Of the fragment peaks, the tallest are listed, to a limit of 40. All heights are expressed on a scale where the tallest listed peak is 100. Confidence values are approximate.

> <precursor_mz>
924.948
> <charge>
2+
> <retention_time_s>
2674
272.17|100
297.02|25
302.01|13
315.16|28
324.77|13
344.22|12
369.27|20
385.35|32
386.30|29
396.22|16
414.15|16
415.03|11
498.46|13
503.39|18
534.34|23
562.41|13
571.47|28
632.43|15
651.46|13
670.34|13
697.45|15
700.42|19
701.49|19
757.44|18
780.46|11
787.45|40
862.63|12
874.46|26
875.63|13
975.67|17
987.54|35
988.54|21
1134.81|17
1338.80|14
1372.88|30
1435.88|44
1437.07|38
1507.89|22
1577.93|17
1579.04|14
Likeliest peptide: VGGEAPGM[+15.9949]FLSSEGEIPR
How sure: 99%
Alternatives: none
Mods: oxidation on M8
Source protein: Coiled-coil domain containing 188 (Ccdc188, A0A338P6G2)
Species: Mus musculus
Measured neutral mass: 1847.881 Da
Residues the ladder does not order: V1-A5, G7-M8, G14-E15, P17-R18
Ion assignments: 272.17: y2 | 315.16: a4 | 385.35: y3 | 396.22: b5-H2O | 414.15: b5 | 571.47: y5 | 632.43: y11-H2O^2 | 697.45: b8-H2O | 700.42: y6 | 787.45: y7 | 862.63: b9 | 874.46: y8 | 875.63: y8 M+1 | 975.67: b10 | 987.54: y9 | 988.54: y9 M+1 | 1134.81: y10 | 1338.80: y12 | 1435.88: y13 | 1437.07: y13 M+1 | 1577.93: b16 | 1579.04: b16 M+1

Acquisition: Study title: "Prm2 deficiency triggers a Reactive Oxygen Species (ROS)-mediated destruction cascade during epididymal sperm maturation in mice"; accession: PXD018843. The sample is from Mus musculus. Digest: trypsin. Spectra from LTQ Orbitrap Elite, fragmentation method CID. The fragment scans are low resolution (about ±0.5 m/z).